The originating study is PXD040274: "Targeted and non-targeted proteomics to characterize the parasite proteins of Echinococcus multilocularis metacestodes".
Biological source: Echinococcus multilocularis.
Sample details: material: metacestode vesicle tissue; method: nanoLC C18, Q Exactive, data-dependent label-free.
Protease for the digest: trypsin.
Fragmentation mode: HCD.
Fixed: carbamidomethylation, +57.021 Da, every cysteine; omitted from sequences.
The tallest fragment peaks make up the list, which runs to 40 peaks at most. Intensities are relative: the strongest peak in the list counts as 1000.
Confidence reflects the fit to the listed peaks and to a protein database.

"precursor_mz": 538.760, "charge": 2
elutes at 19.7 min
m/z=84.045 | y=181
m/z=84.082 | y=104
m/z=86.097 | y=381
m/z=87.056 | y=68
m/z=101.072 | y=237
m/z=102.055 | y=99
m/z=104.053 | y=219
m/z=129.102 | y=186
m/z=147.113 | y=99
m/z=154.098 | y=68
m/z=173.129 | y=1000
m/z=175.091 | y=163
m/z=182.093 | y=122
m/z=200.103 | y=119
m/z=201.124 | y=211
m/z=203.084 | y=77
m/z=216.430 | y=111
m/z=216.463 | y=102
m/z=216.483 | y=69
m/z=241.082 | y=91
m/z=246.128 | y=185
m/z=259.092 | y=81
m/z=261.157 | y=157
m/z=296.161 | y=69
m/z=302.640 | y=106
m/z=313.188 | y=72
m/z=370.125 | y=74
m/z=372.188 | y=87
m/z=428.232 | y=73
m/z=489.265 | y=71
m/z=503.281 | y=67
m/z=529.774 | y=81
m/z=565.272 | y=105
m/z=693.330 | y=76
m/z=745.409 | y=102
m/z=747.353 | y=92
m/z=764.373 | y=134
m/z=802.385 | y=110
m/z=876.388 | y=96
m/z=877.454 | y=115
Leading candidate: SLEEEVENK (confidence 99%)
PTMs: none
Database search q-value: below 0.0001
Observed mass: 1075.505 Da
Residues whose order the peaks leave open: S1-L2, V6-E7
Identified fragments: 84.05 (imm E-H2O); 84.08 (imm K-NH3); 86.10 (imm L/I); 87.06 (imm N); 102.06 (imm E); 129.10 (y1-H2O); 147.11 (y1); 173.13 (a2); 201.12 (b2); 261.16 (y2); 372.19 (y3-H2O); 489.27 (y4); 747.35 (y6); 876.39 (y7)